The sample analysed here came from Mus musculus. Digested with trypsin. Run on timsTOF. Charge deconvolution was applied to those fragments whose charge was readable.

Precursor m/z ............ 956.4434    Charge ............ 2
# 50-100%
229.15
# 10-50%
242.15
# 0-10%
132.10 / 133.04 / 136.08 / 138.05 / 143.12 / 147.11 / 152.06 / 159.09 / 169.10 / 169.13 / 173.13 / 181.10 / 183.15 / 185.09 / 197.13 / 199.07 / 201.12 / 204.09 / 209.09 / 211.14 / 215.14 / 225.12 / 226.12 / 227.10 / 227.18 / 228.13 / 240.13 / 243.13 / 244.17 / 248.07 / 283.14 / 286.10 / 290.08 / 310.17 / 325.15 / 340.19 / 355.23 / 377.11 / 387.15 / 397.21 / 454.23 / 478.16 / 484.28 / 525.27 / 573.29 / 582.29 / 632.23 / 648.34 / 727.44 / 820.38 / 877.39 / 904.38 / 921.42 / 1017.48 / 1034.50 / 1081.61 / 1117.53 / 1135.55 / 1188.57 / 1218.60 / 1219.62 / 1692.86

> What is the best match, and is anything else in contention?
  LQLEYC(cam)NLTATSC(cam)EPL [99%]

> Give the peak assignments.
y1	132.10
C(cam) immonium	133.04
Y immonium	136.08
int. LT-H2O	197.13
int. EP-H2O	209.09
y2-H2O	211.14
int. LT	215.14
b2-NH3	225.12
int. EP	227.10
int. NL	228.13
y2	229.15
b2	242.15
int. SC(cam)	248.07
int. C(cam)E	290.08
y3-H2O	340.19
b3	355.23
int. SC(cam)E	377.11
int. TSC(cam)E	478.16
b4	484.28
b7-NH3	904.38
b7	921.42
b8-NH3	1017.48
b8	1034.50
b9-H2O	1117.53
b9	1135.55
b10-H2O	1188.57

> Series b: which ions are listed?
b2, b3, b4, b7, b8 and b9.

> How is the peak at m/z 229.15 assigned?
At m/z 229.15 the ion is y2, which denotes the last 2 residues (PL), charge 1+.

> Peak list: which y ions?
y1 and y2.